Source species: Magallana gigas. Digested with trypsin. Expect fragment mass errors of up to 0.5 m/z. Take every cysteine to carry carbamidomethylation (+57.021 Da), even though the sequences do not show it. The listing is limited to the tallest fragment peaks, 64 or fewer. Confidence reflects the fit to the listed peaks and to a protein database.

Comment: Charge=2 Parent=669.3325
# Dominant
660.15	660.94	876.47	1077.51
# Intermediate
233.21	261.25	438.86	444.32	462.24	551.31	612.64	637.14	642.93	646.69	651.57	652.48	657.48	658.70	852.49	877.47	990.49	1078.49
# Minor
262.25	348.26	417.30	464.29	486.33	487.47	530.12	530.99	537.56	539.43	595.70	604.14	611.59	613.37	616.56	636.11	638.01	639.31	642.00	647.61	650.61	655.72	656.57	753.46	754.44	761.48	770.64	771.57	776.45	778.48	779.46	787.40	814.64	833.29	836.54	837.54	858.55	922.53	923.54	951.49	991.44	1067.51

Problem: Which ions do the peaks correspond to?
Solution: 660.15 is parent-18^2+ | 876.47 is y8 | 1077.51 is y10 | 1078.49 is y10 iso1 | 877.47 is y8 iso1 | 261.25 is b2 | 990.49 is y9 | 462.24 is b4 | 551.31 is y5 | 233.21 is a2 | 444.32 is b4-18 | 438.86 is y8^2+ | 779.46 is y7 | 464.29 is y4 | 348.26 is b3 | 991.44 is y9 iso1 | 761.48 is y7-18 | 787.40 is b7

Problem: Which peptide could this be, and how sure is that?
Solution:
1) LFSNPDLSESTK (firm)